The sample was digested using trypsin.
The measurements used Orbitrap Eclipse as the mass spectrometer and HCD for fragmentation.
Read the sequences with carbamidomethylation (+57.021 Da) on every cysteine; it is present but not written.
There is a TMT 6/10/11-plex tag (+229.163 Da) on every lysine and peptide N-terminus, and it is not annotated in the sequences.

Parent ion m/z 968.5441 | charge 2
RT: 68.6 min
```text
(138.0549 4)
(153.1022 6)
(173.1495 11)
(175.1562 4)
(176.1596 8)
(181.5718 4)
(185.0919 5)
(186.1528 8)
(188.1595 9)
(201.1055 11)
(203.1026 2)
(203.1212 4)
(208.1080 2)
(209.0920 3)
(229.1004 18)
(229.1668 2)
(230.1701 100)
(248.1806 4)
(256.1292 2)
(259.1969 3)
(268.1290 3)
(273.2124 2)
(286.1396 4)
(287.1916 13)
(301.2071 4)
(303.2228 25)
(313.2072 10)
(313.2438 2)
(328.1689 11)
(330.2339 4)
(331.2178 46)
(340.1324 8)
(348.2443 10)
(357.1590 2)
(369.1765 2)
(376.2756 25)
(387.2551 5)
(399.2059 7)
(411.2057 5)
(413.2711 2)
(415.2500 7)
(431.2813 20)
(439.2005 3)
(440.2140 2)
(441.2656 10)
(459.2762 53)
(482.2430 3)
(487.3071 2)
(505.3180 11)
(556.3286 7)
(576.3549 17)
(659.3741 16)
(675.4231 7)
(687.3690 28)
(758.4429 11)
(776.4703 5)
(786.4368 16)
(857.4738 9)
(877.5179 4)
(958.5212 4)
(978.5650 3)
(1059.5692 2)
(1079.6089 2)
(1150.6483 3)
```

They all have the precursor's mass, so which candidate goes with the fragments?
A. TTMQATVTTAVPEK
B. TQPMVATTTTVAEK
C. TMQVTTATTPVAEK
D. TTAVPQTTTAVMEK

B
b and y ions that find a matching peak: 3 for A, 17 for B, 5 for C and 3 for D.

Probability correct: 0.99
Labelled peaks: 185.09 = internal TT-H2O, 201.11 = internal PM-CO, 203.10 = internal TT, 229.10 = internal PM, 230.17 = cleaved tag, 303.22 = a1, 328.17 = internal PMV, 331.22 = b1, 357.16 = internal QPM, 376.28 = y1, 399.21 = internal PMVA, 431.28 = a2, 441.27 = b2-H2O, 459.28 = b2, 487.31 = y2-H2O, 505.32 = y2, 556.33 = b3, 576.35 = y3, 659.37 = a4, 675.42 = y4, 687.37 = b4, 758.44 = a5, 776.47 = y5, 786.44 = b5, 857.47 = b6, 877.52 = y6, 958.52 = b7, 978.57 = y7, 1059.57 = b8, 1079.61 = y8, 1150.65 = y9